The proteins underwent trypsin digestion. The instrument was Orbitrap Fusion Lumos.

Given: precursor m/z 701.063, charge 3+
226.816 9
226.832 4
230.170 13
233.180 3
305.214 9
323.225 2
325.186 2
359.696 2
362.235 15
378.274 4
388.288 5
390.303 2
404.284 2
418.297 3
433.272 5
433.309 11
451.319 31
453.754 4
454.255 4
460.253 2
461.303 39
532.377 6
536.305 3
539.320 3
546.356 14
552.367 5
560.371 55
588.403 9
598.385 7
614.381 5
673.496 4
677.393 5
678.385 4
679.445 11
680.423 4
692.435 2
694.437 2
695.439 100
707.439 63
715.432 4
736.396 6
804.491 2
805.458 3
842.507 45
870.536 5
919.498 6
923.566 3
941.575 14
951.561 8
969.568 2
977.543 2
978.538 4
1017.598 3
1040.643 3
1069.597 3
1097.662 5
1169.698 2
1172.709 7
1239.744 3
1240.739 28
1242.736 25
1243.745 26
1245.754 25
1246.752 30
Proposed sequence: [TMTpro]-QLMQNIPAWTYK[TMTpro], 0.90
Modified residues: a TMTpro tag on the N-terminus and a TMTpro tag on K12
Calculated monoisotopic mass: 2100.1687 Da
Share of listed intensity explained: 13%
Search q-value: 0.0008
Precursor neutral mass: 2100.167 Da
Fragment annotation: 305.214 -> cleaved tag, 433.272 -> b_1, 433.309 -> y_1-H2O, 451.319 -> y_1, 546.356 -> b_2, 614.381 -> y_2, 677.393 -> b_3, 715.432 -> y_3, 805.458 -> b_4, 919.498 -> b_5, 1069.597 -> y_6
Another precursor seems to contribute: [TMTpro]-GVVFPFK[TMTpro] [z=2] - 461.303 -> b_2, 560.371 -> b_3, 598.385 -> y_2, 695.439 -> y_3, 707.439 -> b_4, 804.491 -> b_5, 842.507 -> y_4, 941.575 -> y_5, 951.561 -> b_6, 1040.643 -> y_6